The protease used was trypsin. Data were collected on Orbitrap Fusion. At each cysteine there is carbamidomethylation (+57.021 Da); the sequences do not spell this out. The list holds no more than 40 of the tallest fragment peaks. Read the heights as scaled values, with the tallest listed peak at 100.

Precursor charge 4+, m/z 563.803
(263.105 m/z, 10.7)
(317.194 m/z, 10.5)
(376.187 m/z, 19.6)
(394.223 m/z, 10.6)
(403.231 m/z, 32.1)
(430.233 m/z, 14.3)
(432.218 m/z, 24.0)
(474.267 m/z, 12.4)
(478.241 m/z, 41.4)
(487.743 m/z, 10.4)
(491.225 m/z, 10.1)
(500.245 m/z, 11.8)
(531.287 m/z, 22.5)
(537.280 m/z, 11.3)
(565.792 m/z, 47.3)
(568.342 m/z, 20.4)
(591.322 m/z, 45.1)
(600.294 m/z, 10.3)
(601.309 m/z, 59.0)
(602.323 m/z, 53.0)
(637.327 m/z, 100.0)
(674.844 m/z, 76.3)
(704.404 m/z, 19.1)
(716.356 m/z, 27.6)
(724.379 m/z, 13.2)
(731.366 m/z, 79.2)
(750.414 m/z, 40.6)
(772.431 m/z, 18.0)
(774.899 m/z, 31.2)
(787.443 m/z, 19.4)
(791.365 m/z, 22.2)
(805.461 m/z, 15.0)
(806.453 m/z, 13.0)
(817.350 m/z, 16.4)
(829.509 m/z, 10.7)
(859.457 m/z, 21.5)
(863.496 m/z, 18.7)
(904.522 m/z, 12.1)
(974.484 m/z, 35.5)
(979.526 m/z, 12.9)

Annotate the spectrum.
y3 +AAR 317.19 | y4 +D 432.22 | y5 +V 531.29 | y6 +A 602.32 | y7 +E 731.37 | y8 +K 859.46 | y8++ 430.23 | y9 +D 974.48 | y9++ 487.74 | y10++ +V 537.28 | y11++ +G 565.79 | y12++ +A 601.31 | y13++ +F 674.84 | y14++ +V 724.38 | y15++ +T 774.90 | b4 478.24 | b5 +L 591.32 | b6 +I 704.40 | b7 +T 805.46 | b7++ 403.23 | b8 +V 904.52 | b7-H2O 787.44 | b7-H2O++ 394.22

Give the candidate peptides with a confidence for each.
KPDHLITVFAGVDKEAVDAAR
Assignment confidence: almost certain
Further peaks fit a co-eluting peptide: FDLIYAGAQK (2+), giving b3 376.19 | y5 474.27 | y6 637.33 | y7 750.41 | y8 863.50